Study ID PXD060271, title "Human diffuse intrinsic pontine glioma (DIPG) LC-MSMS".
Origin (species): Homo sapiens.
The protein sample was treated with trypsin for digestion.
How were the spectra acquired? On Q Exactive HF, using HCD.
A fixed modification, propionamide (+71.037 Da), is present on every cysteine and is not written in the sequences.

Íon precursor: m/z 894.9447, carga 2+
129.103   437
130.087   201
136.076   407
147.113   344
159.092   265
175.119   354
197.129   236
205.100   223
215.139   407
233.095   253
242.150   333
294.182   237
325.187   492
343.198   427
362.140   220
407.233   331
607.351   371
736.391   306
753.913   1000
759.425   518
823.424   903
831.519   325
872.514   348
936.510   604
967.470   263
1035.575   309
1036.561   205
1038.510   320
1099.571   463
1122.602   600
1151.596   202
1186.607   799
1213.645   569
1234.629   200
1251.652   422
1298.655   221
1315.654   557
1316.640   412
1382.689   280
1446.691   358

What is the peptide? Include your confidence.
AGITMESYLSESLM(+15.99)LK
Confidence: near certain, 99%

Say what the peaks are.
m/z 147.113: y1
m/z 407.233: y3
m/z 607.351: y5
m/z 736.391: y6
m/z 823.424: y7
m/z 936.510: y8
m/z 1099.571: y9
m/z 1186.607: y10
m/z 1315.654: y11
m/z 1446.691: y12
m/z 242.150: b3
m/z 343.198: b4
m/z 129.103: y1-H2O
m/z 130.087: y1-NH3
m/z 759.425: y7-CH4SO
m/z 872.514: y8-CH4SO
m/z 1035.575: y9-CH4SO
m/z 1122.602: y10-CH4SO
m/z 1251.652: y11-CH4SO
m/z 1382.689: y12-CH4SO
m/z 325.187: b4-H2O
m/z 197.129: int(IT-H2O)
m/z 205.100: int(TM-CO)
m/z 215.139: int(IT)
m/z 233.095: int(TM)
m/z 362.140: int(TME)
m/z 136.076: imm. Y